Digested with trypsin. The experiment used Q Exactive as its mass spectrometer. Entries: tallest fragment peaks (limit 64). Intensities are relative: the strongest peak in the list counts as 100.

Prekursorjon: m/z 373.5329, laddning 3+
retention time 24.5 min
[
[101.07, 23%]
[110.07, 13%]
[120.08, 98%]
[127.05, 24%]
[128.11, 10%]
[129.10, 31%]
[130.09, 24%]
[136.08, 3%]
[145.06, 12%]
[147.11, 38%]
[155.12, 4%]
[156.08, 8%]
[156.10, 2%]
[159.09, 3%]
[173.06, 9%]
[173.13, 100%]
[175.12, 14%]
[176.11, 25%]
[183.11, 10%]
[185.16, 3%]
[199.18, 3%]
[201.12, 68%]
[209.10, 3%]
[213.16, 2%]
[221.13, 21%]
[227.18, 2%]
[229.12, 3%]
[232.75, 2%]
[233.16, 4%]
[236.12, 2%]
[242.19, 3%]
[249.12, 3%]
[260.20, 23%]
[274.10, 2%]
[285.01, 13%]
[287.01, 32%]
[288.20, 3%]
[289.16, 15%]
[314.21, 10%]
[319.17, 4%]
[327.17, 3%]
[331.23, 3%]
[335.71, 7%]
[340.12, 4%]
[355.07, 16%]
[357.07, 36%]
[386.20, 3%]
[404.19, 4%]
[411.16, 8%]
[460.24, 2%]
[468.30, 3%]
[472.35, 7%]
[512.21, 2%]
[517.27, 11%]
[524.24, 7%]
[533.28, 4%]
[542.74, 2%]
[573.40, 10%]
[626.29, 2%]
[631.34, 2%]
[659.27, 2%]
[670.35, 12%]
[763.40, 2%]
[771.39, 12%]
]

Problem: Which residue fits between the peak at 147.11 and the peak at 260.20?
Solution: The difference is 113.09, which corresponds to leucine or isoleucine (L/I), residue mass 113.08.

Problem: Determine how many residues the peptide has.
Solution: Residues: 10.

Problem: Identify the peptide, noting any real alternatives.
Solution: TVFTSDHALK
How sure: confident, 99%
Competing matches: none close

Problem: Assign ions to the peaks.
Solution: 173.13 -> a2, 120.08 -> imm F, 201.12 -> b2, 147.11 -> y1, 129.10 -> y1-H2O, 130.09 -> y1-NH3, 260.20 -> y2, 221.13 -> internal-FT-CO, 110.07 -> imm H, 771.39 -> y7, 670.35 -> y6, 314.21 -> y3-NH3, 183.11 -> b2-H2O, 411.16 -> internal-SDHA, 340.12 -> internal-SDH, 468.30 -> y4, 249.12 -> internal-FT, 386.20 -> y7++, 209.10 -> internal-HA, 327.17 -> y6-NH3++, 242.19 -> y2-H2O, 331.23 -> y3

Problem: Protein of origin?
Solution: Dihydrolipoyl dehydrogenase (OsJ_17184, B9FMK1), residues 238 to 247; the same sequence is also encoded elsewhere (other genes: 3).